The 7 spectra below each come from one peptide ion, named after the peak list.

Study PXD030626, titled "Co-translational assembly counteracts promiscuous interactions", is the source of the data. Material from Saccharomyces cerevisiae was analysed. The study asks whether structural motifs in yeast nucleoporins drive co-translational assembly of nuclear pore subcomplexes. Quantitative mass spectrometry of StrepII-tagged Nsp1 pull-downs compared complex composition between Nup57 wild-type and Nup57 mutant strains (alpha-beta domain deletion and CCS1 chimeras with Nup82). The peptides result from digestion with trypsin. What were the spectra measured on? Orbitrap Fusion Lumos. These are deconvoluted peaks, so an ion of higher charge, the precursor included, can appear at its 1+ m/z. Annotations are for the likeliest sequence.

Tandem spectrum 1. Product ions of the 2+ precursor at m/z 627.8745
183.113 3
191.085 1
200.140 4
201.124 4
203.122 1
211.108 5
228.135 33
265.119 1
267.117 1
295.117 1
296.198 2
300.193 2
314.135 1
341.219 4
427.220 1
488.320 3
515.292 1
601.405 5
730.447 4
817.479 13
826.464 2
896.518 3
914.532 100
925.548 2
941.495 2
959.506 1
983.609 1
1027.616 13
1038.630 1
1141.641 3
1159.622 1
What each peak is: 183.113 IS-H2O internal, 200.140 a2, 201.124 IS internal, 211.108 b2-NH3, 228.135 b2, 314.135 PSE internal, 341.219 b3, 427.220 LPSE internal, 488.320 y4, 601.405 y5, 730.447 y6, 817.479 y7, 896.518 y8-H2O, 914.532 y8, 1027.616 y9
Match: LNLPSEISIIR
P(correct): 99%
Elemental formula: C56H99N15O17 | Residues whose order the peaks leave open: L1-N2, S8-R11

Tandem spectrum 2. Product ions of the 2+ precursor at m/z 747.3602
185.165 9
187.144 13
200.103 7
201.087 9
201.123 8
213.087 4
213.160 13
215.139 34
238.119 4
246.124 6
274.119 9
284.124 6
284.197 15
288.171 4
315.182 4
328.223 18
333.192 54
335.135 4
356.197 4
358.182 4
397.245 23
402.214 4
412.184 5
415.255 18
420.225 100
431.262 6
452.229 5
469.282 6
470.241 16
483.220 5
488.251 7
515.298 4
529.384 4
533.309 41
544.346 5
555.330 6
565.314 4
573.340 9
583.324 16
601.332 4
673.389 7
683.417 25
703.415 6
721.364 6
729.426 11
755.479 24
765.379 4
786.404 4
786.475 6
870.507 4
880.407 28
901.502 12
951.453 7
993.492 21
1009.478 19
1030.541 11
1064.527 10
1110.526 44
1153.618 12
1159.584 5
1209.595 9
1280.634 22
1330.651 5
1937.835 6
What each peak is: 335.135 b3, 431.262 y4, 544.346 y5, 673.389 y6, 786.475 y7, 901.502 y8, 1030.541 y9, 1159.584 y10, 1330.651 y12
Match: YGNEEDLEINGIK
P(correct): 90%
Elemental formula: C64H100N16O25 | Residues whose order the peaks leave open: G2-N3, N10-K13

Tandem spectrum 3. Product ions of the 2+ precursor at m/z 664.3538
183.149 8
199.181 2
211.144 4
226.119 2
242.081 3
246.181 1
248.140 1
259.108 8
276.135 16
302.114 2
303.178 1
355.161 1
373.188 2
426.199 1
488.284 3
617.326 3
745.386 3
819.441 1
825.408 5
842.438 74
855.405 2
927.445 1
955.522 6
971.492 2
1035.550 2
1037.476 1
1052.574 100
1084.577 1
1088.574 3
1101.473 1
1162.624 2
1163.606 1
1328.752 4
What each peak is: 183.149 PL-CO internal, 211.144 PL internal, 226.119 QP internal, 248.140 a2, 259.108 b2-NH3, 276.135 b2, 355.161 PQE internal, 373.188 b3, 426.199 PQEA internal, 488.284 y4, 617.326 y5, 745.386 y6, 825.408 y7-NH3, 842.438 y7, 955.522 y8, 1035.550 y9-NH3, 1052.574 y9, 1162.624 y10-H2O, 1163.606 y10-NH3
Match: FQPLPQEAIER
P(correct): 99%
Elemental formula: C60H94N16O18 | Residues whose order the peaks leave open: F1-Q2, A8-R11

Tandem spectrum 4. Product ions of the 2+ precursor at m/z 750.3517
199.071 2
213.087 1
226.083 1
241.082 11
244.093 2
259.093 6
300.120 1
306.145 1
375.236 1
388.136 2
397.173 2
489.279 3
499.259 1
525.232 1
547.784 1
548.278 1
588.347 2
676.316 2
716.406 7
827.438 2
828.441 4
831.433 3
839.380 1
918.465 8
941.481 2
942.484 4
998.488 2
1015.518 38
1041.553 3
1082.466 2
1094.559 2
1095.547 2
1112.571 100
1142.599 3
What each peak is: 241.082 b2-H2O, 244.093 DQ internal, 259.093 b2, 300.120 PSD internal, 375.236 y3, 388.136 b3, 397.173 PPSD internal, 489.279 y4, 499.259 y9-H2O++, 525.232 PPSDQ internal, 547.784 y10-H2O++, 548.278 y10-NH3++, 588.347 y5, 716.406 y6, 831.433 y7, 918.465 y8, 998.488 y9-NH3, 1015.518 y9, 1094.559 y10-H2O, 1095.547 y10-NH3, 1112.571 y10
Match: (ac)-SEEPPSDQVNSLR
P(correct): 99%
Elemental formula: C61H98N18O26 | Residues whose order the peaks leave open: S1-E2, S11-R13

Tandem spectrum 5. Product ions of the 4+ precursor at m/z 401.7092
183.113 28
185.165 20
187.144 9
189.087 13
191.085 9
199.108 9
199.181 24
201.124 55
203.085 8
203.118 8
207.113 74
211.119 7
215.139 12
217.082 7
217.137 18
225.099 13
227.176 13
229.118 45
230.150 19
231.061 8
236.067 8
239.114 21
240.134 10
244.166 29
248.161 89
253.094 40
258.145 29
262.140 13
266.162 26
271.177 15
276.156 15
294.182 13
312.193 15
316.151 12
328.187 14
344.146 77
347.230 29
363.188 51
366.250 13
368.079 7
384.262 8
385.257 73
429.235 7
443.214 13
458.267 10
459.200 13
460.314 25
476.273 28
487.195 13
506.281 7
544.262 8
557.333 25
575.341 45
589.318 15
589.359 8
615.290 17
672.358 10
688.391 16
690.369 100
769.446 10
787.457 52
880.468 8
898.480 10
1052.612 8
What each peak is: 203.085 b2, 258.145 y2-H2O, 276.156 y2, 363.188 y3, 476.273 y4, 589.359 y5, 769.446 y7-H2O, 787.457 y7, 1052.612 y9
Match: AMSFDHKPTLLSEK
P(correct): 99%
Elemental formula: C71H114N18O22S | Residues whose order the peaks leave open: A1-M2, S3-D5, H6-K7, P8-T9, E13-K14

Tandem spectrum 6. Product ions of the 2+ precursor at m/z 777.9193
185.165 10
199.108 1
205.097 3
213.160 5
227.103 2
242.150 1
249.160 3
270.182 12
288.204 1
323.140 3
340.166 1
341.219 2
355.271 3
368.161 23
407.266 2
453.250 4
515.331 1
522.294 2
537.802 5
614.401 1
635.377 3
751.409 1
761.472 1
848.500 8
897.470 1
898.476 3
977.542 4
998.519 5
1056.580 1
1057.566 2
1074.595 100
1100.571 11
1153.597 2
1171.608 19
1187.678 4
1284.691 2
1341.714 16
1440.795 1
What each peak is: 199.108 PE-CO internal, 205.097 b2, 227.103 PE internal, 288.204 y2, 340.166 a3, 341.219 NLL internal, 368.161 b3, 515.331 y4, 537.802 y9++, 614.401 y5, 761.472 y6, 848.500 y7, 977.542 y8, 1056.580 y9-H2O, 1057.566 y9-NH3, 1074.595 y9, 1187.678 y10
Match: FGYIPESFVNLLR
P(correct): 99%
Elemental formula: C75H111N17O19 | Residues whose order the peaks leave open: F1-G2, N10-L11, L12-R13

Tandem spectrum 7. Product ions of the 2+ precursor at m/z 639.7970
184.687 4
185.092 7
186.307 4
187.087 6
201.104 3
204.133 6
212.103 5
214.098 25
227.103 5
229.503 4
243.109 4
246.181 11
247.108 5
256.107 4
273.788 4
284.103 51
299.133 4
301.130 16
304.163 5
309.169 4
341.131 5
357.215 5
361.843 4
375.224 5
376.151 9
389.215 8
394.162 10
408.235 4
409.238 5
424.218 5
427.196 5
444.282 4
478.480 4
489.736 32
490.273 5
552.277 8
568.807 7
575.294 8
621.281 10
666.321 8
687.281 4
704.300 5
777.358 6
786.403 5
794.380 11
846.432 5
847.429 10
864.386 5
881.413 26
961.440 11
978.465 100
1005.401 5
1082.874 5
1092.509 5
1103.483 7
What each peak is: 185.092 PS internal, 212.103 NP internal, 243.109 QN internal, 284.103 b2-NH3, 299.133 NPS internal, 301.130 b2, 389.215 y3, 427.196 NPSQ internal, 489.736 y8++, 552.277 y4, 666.321 y5, 704.300 PSQNYN internal, 777.358 y6-NH3, 794.380 y6, 864.386 y7-NH3, 881.413 y7, 961.440 y8-NH3, 978.465 y8, 1092.509 y9
Match: WNPSQNYNQK
P(correct): 99%
Elemental formula: C56H79N17O18 | Residues whose order the peaks leave open: N8-K10